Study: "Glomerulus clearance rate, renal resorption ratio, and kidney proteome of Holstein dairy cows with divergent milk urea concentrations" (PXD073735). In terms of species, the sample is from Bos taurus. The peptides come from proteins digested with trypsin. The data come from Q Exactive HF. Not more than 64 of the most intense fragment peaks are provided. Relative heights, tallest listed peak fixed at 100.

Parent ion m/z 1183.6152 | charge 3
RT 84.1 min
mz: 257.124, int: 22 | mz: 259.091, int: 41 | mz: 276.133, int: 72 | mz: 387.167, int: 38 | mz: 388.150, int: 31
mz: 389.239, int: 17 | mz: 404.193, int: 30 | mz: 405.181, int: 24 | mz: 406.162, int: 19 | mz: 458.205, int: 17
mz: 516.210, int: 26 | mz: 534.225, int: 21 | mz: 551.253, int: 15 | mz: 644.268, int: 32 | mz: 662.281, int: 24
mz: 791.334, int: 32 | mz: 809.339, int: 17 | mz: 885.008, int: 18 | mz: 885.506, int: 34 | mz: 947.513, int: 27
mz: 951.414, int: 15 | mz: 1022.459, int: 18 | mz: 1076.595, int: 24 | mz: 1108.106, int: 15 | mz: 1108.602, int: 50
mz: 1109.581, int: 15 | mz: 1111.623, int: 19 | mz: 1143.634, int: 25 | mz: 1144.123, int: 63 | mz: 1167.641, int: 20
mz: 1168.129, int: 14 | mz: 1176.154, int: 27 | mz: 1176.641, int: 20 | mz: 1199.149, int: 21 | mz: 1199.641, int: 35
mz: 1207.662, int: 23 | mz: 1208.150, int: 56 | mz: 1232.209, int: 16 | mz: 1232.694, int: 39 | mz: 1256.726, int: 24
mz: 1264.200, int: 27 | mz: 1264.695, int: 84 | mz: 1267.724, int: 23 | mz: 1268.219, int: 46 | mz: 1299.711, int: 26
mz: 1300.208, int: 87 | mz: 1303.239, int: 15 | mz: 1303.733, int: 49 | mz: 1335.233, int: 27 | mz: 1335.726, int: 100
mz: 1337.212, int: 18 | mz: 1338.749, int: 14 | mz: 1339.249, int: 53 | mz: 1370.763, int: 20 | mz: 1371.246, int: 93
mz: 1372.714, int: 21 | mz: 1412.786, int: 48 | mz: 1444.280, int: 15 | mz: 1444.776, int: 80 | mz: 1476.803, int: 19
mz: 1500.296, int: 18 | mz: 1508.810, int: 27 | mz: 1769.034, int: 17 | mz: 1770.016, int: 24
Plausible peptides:
- EEFQQFAAALQAGM[+15.9949]EIGWLRPVIGPQYLLEK (0.99)
Modified residues: oxidation on M14; Formula: C164H250N40O46S; Theoretical neutral mass: 3547.8174 Da; Error: +1.8 ppm; Matched intensity: 40%; Bonds covered: 15 of 30; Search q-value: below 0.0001; Precursor neutral mass: 3547.824 Da
Matched peaks: y3 at 389.239 | y8 at 947.513 | y11 at 1256.726 | y15 at 1769.034 | y15^2 at 885.008 | y19^2 at 1108.106 | y20^2 at 1143.634 | y21^2 at 1207.662 | y22^2 at 1264.200 | y23^2 at 1299.711 | y24^2 at 1335.233 | y25^2 at 1370.763 | y26^2 at 1444.280 | b2 at 259.091 | b3 at 406.162 | b4 at 534.225 | b5 at 662.281 | b6 at 809.339 | b8 at 951.414 | b9 at 1022.459 | y20-CH4SO^2 at 1111.623 | y21-NH3^2 at 1199.149 | y24-CH4SO^2 at 1303.239 | y25-CH4SO^2 at 1338.749 | b3-H2O at 388.150 | b4-H2O at 516.210 | b5-H2O at 644.268 | b6-H2O at 791.334 | int QAG at 257.124 | int EFQ-H2O at 387.167 | int FQQ at 404.193 | int EFQ at 405.181 | y15^2 M+1 at 885.506 | y21-NH3^2 M+1 at 1199.641